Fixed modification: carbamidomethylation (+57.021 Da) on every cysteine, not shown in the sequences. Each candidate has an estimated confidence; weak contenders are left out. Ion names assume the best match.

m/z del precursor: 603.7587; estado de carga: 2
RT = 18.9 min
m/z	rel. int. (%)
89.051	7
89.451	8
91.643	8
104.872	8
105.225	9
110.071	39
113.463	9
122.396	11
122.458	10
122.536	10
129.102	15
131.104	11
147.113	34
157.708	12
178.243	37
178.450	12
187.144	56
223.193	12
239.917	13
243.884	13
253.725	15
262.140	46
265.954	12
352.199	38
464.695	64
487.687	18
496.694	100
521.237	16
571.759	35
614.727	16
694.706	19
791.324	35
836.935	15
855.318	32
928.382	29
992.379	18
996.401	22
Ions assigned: 147.113: y1; 262.140: y2; 855.318: y7; 992.379: y8; 496.694: y8^2+; 352.199: b3; 129.102: y1-H2O; 791.324: y7-CH4SO; 928.382: y8-CH4SO; 464.695: y8-CH4SO^2+; 487.687: y8-H2O^2+; 996.401: b9-CH4SO; 187.144: a2; 571.759: prec-CH4SO^2+; 110.071: immonium H
Match: TIHDM[Oxidation]MAEDK
Confidence: toss-up, 50%
Alternatives: TIHDMM[Oxidation]AEDK [toss-up, 40%]
The site of the modification is ambiguous.
Measured neutral mass: 1205.503 Da

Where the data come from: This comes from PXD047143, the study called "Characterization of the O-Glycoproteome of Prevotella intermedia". The sample was sourced from Prevotella intermedia ATCC 25611 = DSM 20706. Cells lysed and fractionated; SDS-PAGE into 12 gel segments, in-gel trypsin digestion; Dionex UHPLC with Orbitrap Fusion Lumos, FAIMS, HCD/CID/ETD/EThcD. Conditions of this sample: strain: ATCC 25611. Protease used: trypsin. Instrument used: Orbitrap Fusion Lumos. Fragmentation used: HCD.